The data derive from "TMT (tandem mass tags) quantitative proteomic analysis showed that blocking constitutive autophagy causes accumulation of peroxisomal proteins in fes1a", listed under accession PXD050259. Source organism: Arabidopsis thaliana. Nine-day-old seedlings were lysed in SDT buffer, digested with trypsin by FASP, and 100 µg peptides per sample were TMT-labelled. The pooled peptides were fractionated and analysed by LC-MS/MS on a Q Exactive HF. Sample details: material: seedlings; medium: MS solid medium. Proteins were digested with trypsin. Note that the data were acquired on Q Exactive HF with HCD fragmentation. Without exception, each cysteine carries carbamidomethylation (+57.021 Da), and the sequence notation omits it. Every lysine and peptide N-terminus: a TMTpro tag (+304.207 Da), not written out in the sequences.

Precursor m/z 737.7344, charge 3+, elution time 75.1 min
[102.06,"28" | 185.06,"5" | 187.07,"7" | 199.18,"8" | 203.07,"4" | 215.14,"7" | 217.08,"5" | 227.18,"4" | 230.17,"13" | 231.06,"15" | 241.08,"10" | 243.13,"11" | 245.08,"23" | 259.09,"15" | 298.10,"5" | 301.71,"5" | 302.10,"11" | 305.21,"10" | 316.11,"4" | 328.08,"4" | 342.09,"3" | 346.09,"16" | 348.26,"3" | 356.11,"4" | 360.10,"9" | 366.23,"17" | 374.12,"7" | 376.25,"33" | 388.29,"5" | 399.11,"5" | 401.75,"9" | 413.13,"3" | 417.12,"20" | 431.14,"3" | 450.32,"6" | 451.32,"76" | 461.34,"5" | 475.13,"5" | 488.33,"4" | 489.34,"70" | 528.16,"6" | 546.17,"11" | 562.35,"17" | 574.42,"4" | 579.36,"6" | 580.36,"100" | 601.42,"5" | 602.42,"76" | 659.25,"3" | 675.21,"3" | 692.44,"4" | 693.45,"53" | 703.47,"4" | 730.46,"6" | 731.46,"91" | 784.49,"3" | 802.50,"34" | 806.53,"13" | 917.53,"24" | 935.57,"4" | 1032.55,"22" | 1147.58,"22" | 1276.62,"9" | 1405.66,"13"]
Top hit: AILEADDDEELLEK
Posterior probability: 99%
Formula: C84[13C]14H161N17[15N]4O35 | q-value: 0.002 | Precursor neutral mass: 2210.181 Da | Termini: one end was not made by the enzyme
Assignments: y1 at 451.32, y2 at 580.36, y3 at 693.45, y4 at 806.53, y5 at 935.57, b1 at 376.25, b2 at 489.34, b3 at 602.42, b4 at 731.46, b5 at 802.50, b6 at 917.53, b7 at 1032.55, b8 at 1147.58, b9 at 1276.62, b10 at 1405.66, y2-H2O at 562.35, b5-H2O at 784.49, a1 at 348.26, a2 at 461.34, a3 at 574.42, a4 at 703.47, internal-AD at 187.07, internal-IL-CO at 199.18, internal-DD-CO at 203.07, internal-LE-CO at 215.14, internal-DE-CO at 217.08, internal-IL at 227.18, internal-DD at 231.06, internal-EE-H2O at 241.08, internal-LE at 243.13, internal-DE at 245.08, internal-EE at 259.09, internal-EAD-H2O at 298.10, internal-ADD at 302.10, internal-EAD at 316.11, internal-DDE-H2O at 342.09, internal-DDD at 346.09, internal-DEE-H2O at 356.11, internal-DDE at 360.10, internal-DEE at 374.12, internal-ADDD at 417.12, internal-EADD at 431.14, internal-DDDE at 475.13, imm. E at 102.06, whole tag at 305.21